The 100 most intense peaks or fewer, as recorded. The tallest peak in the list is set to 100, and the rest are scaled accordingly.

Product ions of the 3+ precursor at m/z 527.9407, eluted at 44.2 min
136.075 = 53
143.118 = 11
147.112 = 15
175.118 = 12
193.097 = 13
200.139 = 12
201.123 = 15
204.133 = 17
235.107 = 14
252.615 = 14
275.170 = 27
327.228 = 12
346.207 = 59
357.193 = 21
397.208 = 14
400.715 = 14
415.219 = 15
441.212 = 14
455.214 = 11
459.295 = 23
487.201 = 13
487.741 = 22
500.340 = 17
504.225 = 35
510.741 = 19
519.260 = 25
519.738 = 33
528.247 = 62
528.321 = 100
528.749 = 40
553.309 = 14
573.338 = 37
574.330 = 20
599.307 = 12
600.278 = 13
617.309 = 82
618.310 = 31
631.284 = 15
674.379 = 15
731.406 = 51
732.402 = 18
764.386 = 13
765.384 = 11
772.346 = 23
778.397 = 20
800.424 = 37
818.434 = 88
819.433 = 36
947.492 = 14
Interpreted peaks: 147.112: y1, 204.133: y2, 275.170: y3, 346.207: y4, 459.295: y5, 573.338: y6, 674.379: y7, 731.406: y8, 818.434: y9, 357.193: b2, 504.225: b3, 252.615: b3++, 617.309: b4, 764.386: b5, 800.424: y9-H2O, 400.715: y9-H2O++, 947.492: y10-H2O, 487.201: b3-NH3, 553.309: b4-CH4SO, 599.307: b4-H2O, 600.278: b4-NH3, 235.107: internal FS, 618.310: b4 13C, 732.402: y8 13C, 765.384: b5 13C, 819.433: y9 13C
What it could be:
  K[GG]NM[Oxidation]LFSGTNIAAGK [99%]
Mods: a diglycine remnant of ubiquitin on K1 and oxidation on M3
Molecular formula: C67H112N20O22S
Calculated mass: 1580.7981 Da
Mass error: +1.4 ppm
Matched intensity: 55%
Bonds covered: 12 of 13
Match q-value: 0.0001
Precursor neutral mass: 1580.800 Da

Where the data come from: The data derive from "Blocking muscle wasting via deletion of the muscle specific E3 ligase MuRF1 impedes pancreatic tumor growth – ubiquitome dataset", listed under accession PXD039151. The sample derives from Mus musculus. Sample details: material: tibialis anterior muscle (pooled); extract: diGly (K-ε-GG) ubiquitin remnant peptide enrichment. The digestion used trypsin. Acquisition details: instrument Orbitrap Fusion Lumos, fragmentation HCD.